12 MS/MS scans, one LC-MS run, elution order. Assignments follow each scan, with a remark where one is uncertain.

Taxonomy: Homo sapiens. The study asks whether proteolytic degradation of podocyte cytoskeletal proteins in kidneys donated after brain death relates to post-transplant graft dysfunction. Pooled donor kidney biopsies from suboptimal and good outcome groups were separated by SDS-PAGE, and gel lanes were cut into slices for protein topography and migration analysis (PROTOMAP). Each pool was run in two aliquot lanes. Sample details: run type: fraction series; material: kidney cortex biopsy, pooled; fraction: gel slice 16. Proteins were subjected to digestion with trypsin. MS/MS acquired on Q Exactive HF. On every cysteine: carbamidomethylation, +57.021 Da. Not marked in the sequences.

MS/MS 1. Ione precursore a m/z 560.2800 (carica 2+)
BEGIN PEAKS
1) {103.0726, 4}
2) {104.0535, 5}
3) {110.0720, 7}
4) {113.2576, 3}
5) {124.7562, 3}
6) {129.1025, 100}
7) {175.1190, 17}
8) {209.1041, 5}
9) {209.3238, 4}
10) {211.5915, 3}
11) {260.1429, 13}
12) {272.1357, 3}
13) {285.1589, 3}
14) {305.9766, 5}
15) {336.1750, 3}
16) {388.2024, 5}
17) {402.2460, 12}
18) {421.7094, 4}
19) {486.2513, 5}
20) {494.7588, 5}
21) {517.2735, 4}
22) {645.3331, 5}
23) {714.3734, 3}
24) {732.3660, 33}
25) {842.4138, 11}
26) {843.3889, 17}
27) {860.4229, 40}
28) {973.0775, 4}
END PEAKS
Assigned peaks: 104.0535 -> immonium M, 175.1190 -> y1, 260.1429 -> b2, 272.1357 -> y2-NH3, 388.2024 -> b3, 402.2460 -> y3, 421.7094 -> y7-H2O^2, 486.2513 -> y8-NH3^2, 494.7588 -> y8^2, 517.2735 -> y4, 645.3331 -> y5, 732.3660 -> y6, 842.4138 -> y7-H2O, 843.3889 -> y7-NH3, 860.4229 -> y7
Putative peptide: MKQSQDLNR
Certainty: 99%

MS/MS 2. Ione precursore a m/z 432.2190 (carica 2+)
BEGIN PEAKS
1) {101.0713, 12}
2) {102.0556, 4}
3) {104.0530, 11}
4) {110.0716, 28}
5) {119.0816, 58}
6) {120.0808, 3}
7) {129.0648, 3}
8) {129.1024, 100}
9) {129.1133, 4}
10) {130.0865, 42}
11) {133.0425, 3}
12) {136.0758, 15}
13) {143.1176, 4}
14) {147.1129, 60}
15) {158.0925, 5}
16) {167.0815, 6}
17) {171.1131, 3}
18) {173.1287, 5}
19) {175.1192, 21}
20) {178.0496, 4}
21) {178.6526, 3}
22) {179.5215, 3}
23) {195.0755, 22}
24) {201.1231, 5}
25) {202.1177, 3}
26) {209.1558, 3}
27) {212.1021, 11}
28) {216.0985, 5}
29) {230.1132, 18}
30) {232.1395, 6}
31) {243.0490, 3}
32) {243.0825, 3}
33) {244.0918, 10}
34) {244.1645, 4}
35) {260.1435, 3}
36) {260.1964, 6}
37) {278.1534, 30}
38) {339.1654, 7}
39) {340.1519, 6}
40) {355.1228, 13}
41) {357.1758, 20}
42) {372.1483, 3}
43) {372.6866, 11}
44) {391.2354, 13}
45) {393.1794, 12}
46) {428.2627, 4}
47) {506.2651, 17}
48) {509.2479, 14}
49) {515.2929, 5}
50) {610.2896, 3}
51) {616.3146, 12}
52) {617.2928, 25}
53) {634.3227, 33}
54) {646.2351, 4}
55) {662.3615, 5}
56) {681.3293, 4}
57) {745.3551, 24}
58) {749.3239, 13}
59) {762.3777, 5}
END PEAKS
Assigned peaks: 101.0713 -> immonium Q, 104.0530 -> immonium M, 129.1024 -> y1-H2O, 130.0865 -> y1-NH3, 147.1129 -> y1, 202.1177 -> a2, 212.1021 -> b2-H2O, 216.0985 -> internal QD-CO, 230.1132 -> b2, 244.0918 -> internal QD, 260.1435 -> y2-H2O, 278.1534 -> y2, 357.1758 -> internal QDL, 372.1483 -> internal QQD, 372.6866 -> y6-H2O^2, 391.2354 -> y3, 506.2651 -> y4, 616.3146 -> y5-H2O, 617.2928 -> y5-NH3, 634.3227 -> y5, 745.3551 -> y6-NH3, 762.3777 -> y6
Putative peptide: TQQDLMK
Certainty: 99%

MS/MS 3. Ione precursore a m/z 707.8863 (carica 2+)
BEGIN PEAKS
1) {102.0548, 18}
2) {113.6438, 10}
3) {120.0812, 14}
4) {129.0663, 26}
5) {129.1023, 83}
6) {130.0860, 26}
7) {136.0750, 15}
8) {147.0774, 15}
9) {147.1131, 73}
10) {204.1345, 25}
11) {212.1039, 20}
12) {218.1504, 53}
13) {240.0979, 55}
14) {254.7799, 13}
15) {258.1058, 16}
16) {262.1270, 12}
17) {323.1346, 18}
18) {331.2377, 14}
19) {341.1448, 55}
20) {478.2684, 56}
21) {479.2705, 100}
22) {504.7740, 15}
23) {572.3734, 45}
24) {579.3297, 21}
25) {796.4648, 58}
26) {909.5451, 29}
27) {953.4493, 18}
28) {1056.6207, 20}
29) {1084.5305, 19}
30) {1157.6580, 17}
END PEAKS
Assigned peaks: 102.0548 -> a1, 120.0812 -> immonium F, 129.0663 -> internal GA, 129.1023 -> y1-H2O, 130.0860 -> y1-NH3, 147.1131 -> y1, 218.1504 -> y2, 240.0979 -> b2-H2O, 258.1058 -> b2, 331.2377 -> y3, 341.1448 -> b3-H2O, 572.3734 -> y6, 579.3297 -> y11^2, 796.4648 -> y8, 909.5451 -> y9, 953.4493 -> b9-H2O, 1056.6207 -> y10, 1084.5305 -> b10, 1157.6580 -> y11
Putative peptide: EQTFLSHGALLAK
Certainty: 99%

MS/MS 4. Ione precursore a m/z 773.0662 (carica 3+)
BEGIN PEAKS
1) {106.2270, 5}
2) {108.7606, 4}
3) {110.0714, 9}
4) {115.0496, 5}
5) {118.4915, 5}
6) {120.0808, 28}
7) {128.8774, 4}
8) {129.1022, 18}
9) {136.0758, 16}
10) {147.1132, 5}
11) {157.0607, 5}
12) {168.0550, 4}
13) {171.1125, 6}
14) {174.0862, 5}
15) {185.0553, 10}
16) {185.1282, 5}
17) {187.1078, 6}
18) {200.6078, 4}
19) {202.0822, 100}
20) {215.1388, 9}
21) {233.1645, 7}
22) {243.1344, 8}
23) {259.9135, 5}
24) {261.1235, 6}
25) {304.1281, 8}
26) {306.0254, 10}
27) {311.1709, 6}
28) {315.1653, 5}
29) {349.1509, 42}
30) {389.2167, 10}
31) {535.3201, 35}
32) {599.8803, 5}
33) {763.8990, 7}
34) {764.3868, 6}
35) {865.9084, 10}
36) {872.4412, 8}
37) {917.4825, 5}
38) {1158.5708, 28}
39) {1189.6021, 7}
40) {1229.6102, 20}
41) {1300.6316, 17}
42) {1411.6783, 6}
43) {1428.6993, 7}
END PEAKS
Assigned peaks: 120.0808 -> immonium F, 129.1022 -> y1-H2O, 136.0758 -> immonium Y, 147.1132 -> y1, 171.1125 -> internal AV, 174.0862 -> a2, 185.0553 -> b2-NH3, 185.1282 -> internal IA, 187.1078 -> internal VS, 202.0822 -> b2, 261.1235 -> internal YP, 315.1653 -> internal SVQ, 349.1509 -> b3, 389.2167 -> internal PYK, 535.3201 -> y4, 764.3868 -> y14^2, 872.4412 -> y7, 1158.5708 -> y10, 1229.6102 -> y11, 1300.6316 -> y12, 1411.6783 -> y13-NH3, 1428.6993 -> y13
Putative peptide: SNFIAAVSVQAAGTQSSYPYKK
Certainty: 90%

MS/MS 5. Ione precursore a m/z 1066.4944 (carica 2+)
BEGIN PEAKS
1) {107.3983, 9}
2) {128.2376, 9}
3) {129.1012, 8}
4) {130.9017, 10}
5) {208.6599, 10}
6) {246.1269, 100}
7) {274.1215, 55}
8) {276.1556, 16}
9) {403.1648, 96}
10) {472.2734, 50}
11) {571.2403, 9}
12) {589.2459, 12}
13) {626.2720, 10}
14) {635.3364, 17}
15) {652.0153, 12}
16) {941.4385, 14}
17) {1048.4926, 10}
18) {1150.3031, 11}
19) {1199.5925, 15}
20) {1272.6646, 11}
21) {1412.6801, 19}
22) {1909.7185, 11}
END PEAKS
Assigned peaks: 129.1012 -> y1-H2O, 246.1269 -> a2, 274.1215 -> b2, 276.1556 -> y2, 403.1648 -> b3, 472.2734 -> y4, 571.2403 -> b4-H2O, 589.2459 -> b4, 635.3364 -> y5, 1199.5925 -> y10, 1412.6801 -> y13
Putative peptide: CIEWMGGVGYTKDYPVEK
Certainty: 90%

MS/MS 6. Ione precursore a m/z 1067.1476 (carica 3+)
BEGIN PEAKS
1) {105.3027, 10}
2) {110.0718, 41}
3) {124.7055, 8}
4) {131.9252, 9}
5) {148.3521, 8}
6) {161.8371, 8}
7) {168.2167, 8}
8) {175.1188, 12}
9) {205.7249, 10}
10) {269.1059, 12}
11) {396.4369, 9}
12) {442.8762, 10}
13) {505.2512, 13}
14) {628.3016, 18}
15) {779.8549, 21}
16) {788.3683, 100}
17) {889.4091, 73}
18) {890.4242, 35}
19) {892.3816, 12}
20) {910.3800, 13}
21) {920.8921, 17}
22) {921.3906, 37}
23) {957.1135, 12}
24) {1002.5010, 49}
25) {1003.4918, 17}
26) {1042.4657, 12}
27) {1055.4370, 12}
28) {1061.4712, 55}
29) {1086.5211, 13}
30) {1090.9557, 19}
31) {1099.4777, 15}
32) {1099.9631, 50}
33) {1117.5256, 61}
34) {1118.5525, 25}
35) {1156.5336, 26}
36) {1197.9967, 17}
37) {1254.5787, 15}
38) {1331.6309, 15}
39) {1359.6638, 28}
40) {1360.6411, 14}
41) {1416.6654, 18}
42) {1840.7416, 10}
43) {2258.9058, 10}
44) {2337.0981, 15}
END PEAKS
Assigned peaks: 110.0718 -> immonium H, 175.1188 -> y1, 269.1059 -> internal MH, 505.2512 -> y4, 788.3683 -> y7, 889.4091 -> y8, 892.3816 -> y16^2, 920.8921 -> y17^2, 921.3906 -> y17^2 M+1, 1002.5010 -> y9, 1061.4712 -> p-NH3^3, 1086.5211 -> b10, 1090.9557 -> b20-NH3^2, 1099.4777 -> b20^2, 1117.5256 -> y10, 1254.5787 -> y11, 1331.6309 -> a12, 1359.6638 -> b12, 1416.6654 -> b13
Putative peptide: ESDRPVAVTMCIGPEGDMHDITPGECAVR
Certainty: 90%

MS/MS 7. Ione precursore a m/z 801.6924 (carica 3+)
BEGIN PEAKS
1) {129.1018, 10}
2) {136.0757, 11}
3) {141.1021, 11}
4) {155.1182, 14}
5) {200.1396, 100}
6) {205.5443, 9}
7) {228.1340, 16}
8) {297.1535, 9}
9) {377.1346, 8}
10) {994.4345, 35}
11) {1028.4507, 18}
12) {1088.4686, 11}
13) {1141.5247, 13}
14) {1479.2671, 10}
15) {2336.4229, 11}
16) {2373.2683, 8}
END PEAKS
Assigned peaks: 129.1018 -> y1-H2O, 136.0757 -> immonium Y, 200.1396 -> a2, 228.1340 -> b2, 297.1535 -> b3-H2O, 994.4345 -> b9, 1028.4507 -> y7, 1088.4686 -> y17^2, 1141.5247 -> y8
Putative peptide: NISTPYSCAMHLSEWYCRK
Certainty: 60%

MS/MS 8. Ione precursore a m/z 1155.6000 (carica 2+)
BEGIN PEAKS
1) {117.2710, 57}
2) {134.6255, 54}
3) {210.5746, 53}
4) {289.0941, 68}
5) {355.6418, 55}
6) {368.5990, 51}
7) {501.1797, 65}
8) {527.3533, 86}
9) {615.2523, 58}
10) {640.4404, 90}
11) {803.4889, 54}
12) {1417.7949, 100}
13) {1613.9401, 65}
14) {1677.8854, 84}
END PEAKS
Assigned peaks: 289.0941 -> b3, 527.3533 -> y5, 615.2523 -> b7-H2O, 640.4404 -> y6, 803.4889 -> y7, 1417.7949 -> y13, 1677.8854 -> y15
Putative peptide: GCASTGVIM(+15.99)SVNNSLYLGPILK
Certainty: 60%

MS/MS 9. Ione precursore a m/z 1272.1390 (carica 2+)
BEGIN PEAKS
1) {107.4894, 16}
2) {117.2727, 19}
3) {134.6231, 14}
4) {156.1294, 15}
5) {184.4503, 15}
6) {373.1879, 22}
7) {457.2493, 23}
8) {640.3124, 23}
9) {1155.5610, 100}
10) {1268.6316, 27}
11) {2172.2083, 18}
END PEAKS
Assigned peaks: 373.1879 -> b3, 457.2493 -> y4, 640.3124 -> b6-NH3, 1155.5610 -> y10, 1268.6316 -> y11
Putative peptide: QMLVNAFTEQILPHFSTEGPQR
Certainty: 60%

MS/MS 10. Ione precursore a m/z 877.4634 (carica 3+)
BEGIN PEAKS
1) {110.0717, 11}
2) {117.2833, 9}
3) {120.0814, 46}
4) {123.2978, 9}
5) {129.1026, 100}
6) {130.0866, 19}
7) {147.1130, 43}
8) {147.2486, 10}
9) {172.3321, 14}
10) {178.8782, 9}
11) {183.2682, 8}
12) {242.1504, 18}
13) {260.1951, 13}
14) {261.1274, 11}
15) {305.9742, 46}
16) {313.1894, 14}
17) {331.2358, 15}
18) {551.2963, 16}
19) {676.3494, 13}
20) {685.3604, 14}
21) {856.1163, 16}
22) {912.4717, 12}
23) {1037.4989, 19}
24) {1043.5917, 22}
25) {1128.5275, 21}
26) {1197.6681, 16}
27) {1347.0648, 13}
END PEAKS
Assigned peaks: 110.0717 -> immonium H, 120.0814 -> immonium F, 129.1026 -> y1-H2O, 130.0866 -> y1-NH3, 147.1130 -> y1, 242.1504 -> b3, 260.1951 -> y2, 261.1274 -> internal M(+15.99)L, 313.1894 -> b4, 331.2358 -> y3, 551.2963 -> b6, 676.3494 -> b13-H2O^2, 685.3604 -> b13^2, 912.4717 -> b9, 1037.4989 -> b19^2, 1043.5917 -> y9, 1128.5275 -> b11, 1197.6681 -> y11-CH4SO
Putative peptide: AGIATHFVDSEKLAM(+15.99)LEEDLLALK
Certainty: 90%

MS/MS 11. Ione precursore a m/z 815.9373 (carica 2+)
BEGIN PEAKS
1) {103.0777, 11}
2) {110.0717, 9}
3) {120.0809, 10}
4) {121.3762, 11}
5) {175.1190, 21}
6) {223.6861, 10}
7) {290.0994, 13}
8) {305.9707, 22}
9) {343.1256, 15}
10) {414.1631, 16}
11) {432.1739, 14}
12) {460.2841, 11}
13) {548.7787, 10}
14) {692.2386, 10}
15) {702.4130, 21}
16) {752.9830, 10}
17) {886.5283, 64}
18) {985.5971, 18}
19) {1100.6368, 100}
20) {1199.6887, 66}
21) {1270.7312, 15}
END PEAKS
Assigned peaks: 175.1190 -> y1, 290.0994 -> internal SDS, 343.1256 -> b4-H2O, 414.1631 -> b5-H2O, 432.1739 -> b5, 460.2841 -> y4, 702.4130 -> y6, 886.5283 -> y8, 985.5971 -> y9, 1100.6368 -> y10, 1199.6887 -> y11, 1270.7312 -> y12
Putative peptide: ASDSAVDVAIEILATR
Certainty: 99%

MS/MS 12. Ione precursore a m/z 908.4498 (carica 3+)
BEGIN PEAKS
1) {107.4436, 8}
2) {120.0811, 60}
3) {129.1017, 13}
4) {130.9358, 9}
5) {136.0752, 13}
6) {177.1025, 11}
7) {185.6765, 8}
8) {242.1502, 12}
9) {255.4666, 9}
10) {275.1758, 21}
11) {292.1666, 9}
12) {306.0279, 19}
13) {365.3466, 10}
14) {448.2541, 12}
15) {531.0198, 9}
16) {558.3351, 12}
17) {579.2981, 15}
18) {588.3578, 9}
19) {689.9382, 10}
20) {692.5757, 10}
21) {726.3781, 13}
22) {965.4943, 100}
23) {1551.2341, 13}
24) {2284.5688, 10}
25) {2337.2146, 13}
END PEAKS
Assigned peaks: 120.0811 -> immonium F, 129.1017 -> y1-H2O, 136.0752 -> immonium Y, 242.1502 -> b2, 292.1666 -> internal YK, 448.2541 -> y4, 579.2981 -> y5, 965.4943 -> y9
Putative peptide: IQYKEYIIEGFENMPAAFMGMLK
Certainty: 60%